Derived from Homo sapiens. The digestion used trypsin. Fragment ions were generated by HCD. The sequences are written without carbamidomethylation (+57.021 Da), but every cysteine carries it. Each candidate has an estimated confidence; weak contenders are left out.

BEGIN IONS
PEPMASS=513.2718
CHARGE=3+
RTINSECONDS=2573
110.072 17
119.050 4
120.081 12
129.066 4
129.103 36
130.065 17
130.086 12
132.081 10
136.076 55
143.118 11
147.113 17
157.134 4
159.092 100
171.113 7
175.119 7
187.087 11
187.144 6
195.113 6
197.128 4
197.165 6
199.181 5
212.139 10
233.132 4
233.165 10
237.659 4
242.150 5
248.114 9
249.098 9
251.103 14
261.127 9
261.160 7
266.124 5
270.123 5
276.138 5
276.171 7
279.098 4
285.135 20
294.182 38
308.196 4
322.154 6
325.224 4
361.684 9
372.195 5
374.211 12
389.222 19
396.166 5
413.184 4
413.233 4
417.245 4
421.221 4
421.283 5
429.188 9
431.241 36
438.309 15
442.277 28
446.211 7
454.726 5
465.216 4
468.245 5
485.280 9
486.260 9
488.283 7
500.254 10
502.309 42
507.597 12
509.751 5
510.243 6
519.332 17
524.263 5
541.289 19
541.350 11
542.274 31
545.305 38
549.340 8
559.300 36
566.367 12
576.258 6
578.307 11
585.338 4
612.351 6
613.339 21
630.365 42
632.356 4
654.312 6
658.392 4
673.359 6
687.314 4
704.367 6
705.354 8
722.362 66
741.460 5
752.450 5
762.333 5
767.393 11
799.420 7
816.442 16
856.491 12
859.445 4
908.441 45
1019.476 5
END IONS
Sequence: KM[Oxidation]LLQWYQHFK (confidence 0.99)
Calculated mass: 1536.7911 Da
Explained intensity: 68%
Bond coverage: 10 of 10
Protein match: Ribitol-5-phosphate xylosyltransferase 1 (RXYLT1, Q9Y2B1)
Residues: 412-422
Assignments:
159.092 imm. W
722.362 y5
136.076 imm. Y
908.441 y6
502.309 b4
630.365 b5
294.182 y2
431.241 y3
559.300 y4
129.103 y1-H2O
542.274 y4-NH3
613.339 b5-NH3
285.135 internal HF
541.289 y4-H2O
389.222 b3
147.113 y1
110.072 imm. H
816.442 b6
438.309 b4-CH4SO
130.086 y1-NH3
374.211 internal M[Oxidation]LL
120.081 imm. F
507.597 precursor-NH3+++
566.367 b5-CH4SO
212.139 b2-CH4SO
361.684 y5++
429.188 internal YQH
485.280 b4-NH3
261.127 internal M[Oxidation]L
705.354 y10++
799.420 b6-NH3
446.211 y6-NH3++
276.171 y2-H2O
673.359 y10-CH4SO++
576.258 internal YQHF
510.243 y7-NH3++
612.351 b5-H2O
195.113 b3++
372.195 b3-NH3
752.450 b6-CH4SO
266.124 internal QH
276.138 b2
242.150 internal LQ
1019.476 y7-NH3
454.726 y6++
325.224 b3-CH4SO
233.132 internal M[Oxidation]L-CO
413.233 y3-H2O